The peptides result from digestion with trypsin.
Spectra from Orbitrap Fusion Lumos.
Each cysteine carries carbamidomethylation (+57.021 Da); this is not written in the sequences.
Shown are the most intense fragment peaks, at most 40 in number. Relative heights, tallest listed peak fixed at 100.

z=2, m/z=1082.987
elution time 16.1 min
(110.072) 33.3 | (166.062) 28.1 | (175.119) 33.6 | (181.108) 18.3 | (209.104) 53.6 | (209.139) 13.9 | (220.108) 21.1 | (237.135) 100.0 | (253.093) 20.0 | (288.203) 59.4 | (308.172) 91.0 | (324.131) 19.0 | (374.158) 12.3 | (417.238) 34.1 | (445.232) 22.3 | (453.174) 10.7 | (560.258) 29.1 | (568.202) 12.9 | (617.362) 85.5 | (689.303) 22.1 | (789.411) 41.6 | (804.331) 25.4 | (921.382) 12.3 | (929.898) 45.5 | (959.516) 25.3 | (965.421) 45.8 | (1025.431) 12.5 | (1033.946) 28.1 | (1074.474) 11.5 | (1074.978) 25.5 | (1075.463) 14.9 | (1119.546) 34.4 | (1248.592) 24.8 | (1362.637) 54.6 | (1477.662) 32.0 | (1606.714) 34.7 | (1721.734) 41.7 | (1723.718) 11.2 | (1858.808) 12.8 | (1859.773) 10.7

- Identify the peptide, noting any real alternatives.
  VHAHDENNECGIGDTVEIR
Assignment confidence: secure, 99%
Runners-up: n/a

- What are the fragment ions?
  237.135: b2, 308.172: b3, 617.362: y5, 288.203: y2, 1362.637: y12, 209.104: HA internal, 789.411: y7, 1119.546: y10, 417.238: a4, 175.119: y1, 110.072: imm H, 560.258: b5, 1074.978: p-NH3^2+ M+1, 959.516: y9, 1248.592: y11, 445.232: b4, 689.303: b6, 253.093: HD internal, 324.131: AHD internal, 181.108: HA-CO internal, 209.139: a2, 1074.474: p-NH3^2+, 1859.773: b17-H2O, 453.174: AHDE internal

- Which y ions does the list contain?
  y1, y2, y5, y7, y9, y10, y11 and y12.

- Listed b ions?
  b2, b3, b4, b5 and b6.

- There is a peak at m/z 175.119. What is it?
  The identity of the m/z 175.119 peak is y1: the last residue (R), charge 1+.

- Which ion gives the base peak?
  That peak, m/z 237.135, is b2: the first 2 residues (VH), charge 1+.